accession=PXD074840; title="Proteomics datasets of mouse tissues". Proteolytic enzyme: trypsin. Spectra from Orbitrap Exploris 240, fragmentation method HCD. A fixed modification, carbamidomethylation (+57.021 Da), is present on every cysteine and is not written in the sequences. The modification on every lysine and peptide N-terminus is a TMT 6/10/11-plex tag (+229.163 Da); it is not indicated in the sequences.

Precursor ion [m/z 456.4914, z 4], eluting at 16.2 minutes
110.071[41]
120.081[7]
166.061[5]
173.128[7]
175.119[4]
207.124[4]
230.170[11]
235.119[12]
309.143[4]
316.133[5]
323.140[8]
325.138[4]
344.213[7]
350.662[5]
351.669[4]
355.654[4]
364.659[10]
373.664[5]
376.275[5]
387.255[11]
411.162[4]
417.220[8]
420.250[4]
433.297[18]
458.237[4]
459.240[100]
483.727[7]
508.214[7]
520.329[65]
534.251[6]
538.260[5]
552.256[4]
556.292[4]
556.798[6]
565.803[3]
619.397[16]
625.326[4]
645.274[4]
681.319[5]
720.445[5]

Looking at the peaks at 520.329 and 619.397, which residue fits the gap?
gap=99.068; residue=valine (V); residue mass=99.068

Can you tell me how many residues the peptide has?
Residue count: 13.

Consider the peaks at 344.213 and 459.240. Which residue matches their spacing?
Measured gap 115.027 versus residue mass 115.027: a match to aspartate (D).

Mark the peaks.
imm. H (110.071), internal PH-28 (207.124), tag ion (230.170), internal PH (235.119), b1 (344.213), y1 (376.275), internal HGSE (411.162), y6-18^2 (420.250), y2 (433.297), b2 (459.240), b7^2 (483.727), internal PHGSE (508.214), y3 (520.329), b8^2 (552.256), b3 (556.292), y9-18^2 (556.798), y9^2 (565.803), y4 (619.397), y10-18^2 (625.326), internal PHGSEH (645.274), y5 (720.445)

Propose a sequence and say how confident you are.
NDPHGSEHTVSGK (0.99)